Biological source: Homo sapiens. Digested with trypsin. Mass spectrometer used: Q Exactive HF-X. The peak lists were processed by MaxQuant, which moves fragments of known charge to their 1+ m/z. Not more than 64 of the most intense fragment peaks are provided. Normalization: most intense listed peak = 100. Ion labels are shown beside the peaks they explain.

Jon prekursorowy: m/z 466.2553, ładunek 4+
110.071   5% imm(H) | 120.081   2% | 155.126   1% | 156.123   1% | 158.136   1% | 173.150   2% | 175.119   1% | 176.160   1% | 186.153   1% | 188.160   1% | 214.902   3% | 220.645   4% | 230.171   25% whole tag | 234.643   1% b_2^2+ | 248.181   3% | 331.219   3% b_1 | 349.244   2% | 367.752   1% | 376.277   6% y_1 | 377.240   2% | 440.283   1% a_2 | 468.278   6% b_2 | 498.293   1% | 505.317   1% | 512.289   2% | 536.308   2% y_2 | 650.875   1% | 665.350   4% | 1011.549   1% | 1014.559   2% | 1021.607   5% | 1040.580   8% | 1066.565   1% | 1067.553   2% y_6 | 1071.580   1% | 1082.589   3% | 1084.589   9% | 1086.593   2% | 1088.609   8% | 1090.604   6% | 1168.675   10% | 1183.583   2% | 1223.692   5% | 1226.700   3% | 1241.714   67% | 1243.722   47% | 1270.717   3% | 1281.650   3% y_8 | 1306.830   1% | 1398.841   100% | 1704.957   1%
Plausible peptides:
  (+229.16)-THLVDRPYDC(+57.02)K(+229.16), probability 90%
Elemental formula: C76[13C]8H134N20[15N]2O23S | Theoretical neutral mass: 1860.9922 Da | Precursor mass error: -0.1 ppm | Share of listed intensity explained: 14% | Protein match: Zinc finger and SCAN domain-containing protein 21 (ZSCAN21, Q9Y5A6) | Taxon: Homo sapiens